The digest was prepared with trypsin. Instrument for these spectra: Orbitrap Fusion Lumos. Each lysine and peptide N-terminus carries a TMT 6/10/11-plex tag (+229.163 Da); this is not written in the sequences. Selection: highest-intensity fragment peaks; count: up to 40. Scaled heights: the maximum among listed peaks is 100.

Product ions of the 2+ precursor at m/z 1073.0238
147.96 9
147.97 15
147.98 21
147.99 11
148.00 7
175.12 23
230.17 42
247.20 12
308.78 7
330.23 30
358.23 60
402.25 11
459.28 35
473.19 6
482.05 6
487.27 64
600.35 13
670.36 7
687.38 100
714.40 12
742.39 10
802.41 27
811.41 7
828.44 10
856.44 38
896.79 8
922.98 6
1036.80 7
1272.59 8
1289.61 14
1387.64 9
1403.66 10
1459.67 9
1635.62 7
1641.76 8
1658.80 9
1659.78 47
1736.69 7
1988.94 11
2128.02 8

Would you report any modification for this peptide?
No, nothing to report.

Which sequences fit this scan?
QEPSANPFQDDSPTQVR (prob. 0.99)

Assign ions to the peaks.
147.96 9 unknown
147.97 15 unknown
147.98 21 unknown
147.99 11 unknown
148.00 7 unknown
175.12 23 y1
230.17 42 cleaved tag
247.20 12 unknown
308.78 7 unknown
330.23 30 a1
358.23 60 b1
402.25 11 y3
459.28 35 a2
473.19 6 unknown
482.05 6 unknown
487.27 64 b2
600.35 13 y5
670.36 7 unknown
687.38 100 y6
714.40 12 a5
742.39 10 b5
802.41 27 y7
811.41 7 unknown
828.44 10 a6
856.44 38 b6
896.79 8 unknown
922.98 6 unknown
1036.80 7 unknown
1272.59 8 y11-NH3
1289.61 14 y11
1387.64 9 unknown
1403.66 10 y12
1459.67 9 unknown
1635.62 7 unknown
1641.76 8 y15-NH3
1658.80 9 unknown
1659.78 47 unknown
1736.69 7 unknown
1988.94 11 unknown
2128.02 8 unknown

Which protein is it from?
Shroom family member 2 (SHROOM2, A0A8C0SLL3), residues 472 to 488 (shared; other genes: 1).

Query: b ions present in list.
b1, b2, b5 and b6.